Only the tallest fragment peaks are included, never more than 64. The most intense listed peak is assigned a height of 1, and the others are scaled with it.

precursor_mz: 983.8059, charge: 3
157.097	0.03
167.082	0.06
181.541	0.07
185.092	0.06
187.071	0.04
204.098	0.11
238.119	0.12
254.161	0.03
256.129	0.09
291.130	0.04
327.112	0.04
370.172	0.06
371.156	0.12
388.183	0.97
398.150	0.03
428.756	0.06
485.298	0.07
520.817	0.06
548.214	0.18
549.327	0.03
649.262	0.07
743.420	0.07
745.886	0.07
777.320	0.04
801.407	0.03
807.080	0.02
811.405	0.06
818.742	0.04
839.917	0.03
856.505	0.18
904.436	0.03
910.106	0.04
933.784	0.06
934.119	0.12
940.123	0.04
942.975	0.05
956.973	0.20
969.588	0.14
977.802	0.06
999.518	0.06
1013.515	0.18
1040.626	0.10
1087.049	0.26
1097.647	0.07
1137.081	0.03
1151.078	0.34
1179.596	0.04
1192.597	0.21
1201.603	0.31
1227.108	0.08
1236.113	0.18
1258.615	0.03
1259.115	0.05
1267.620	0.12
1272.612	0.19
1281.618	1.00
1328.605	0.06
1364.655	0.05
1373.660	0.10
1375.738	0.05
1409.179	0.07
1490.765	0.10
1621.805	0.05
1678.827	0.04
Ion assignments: {"y2": 204.098, "y3": 291.130, "y4": 388.183, "y5": 548.214, "y6": 649.262, "y7": 777.320, "y12": 1328.605, "b2": 254.161, "b7": 743.420, "b8": 856.505, "b8++": 428.756, "b9": 969.588, "b9++": 485.298, "b10": 1040.626, "b10++": 520.817, "b11": 1097.647, "b11++": 549.327, "b13": 1375.738, "b14": 1490.765, "b14++": 745.886, "b15": 1621.805, "b15++": 811.405, "b16": 1678.827, "b16++": 839.917, "b18++": 956.973, "b19++": 1013.515, "b20++": 1087.049, "b21++": 1151.078, "b22++": 1201.603, "b23++": 1281.618, "b25++": 1373.660, "b26++": 1409.179, "y2-NH3": 187.071, "y4-H2O": 370.172, "y4-NH3": 371.156, "b22-H2O++": 1192.597, "b23-H2O++": 1272.612, "b25-H2O++": 1364.655, "precursor-H2O+++": 977.802, "GV internal": 157.097, "PS-H2O internal": 167.082, "PS internal": 185.092, "PSA-H2O internal": 238.119, "PSA internal": 256.129}
Peptide: RPYGVGLLIAGYDDMGPHIFQTC(+57.02)PSAN
Probability correct: 0.99
Formula: C131H197N35O39S2 | Theoretical neutral mass: 2948.3949 Da | Bond coverage: 19 of 26 | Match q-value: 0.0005 | Protein match: Proteasome subunit alpha type-1 (PSMA1, P25786) | Residues: 126-152 | Organism: Homo sapiens | Precursor neutral mass: 2948.396 Da | Cleavage: one end was not made by the enzyme

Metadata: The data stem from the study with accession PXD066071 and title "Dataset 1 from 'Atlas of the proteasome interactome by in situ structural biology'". The biological material was derived from Homo sapiens. Sample details: treatment: in situ SDA crosslinking with UV; fraction: SEC fraction 5. Digested with trypsin. Instrument: Orbitrap Eclipse.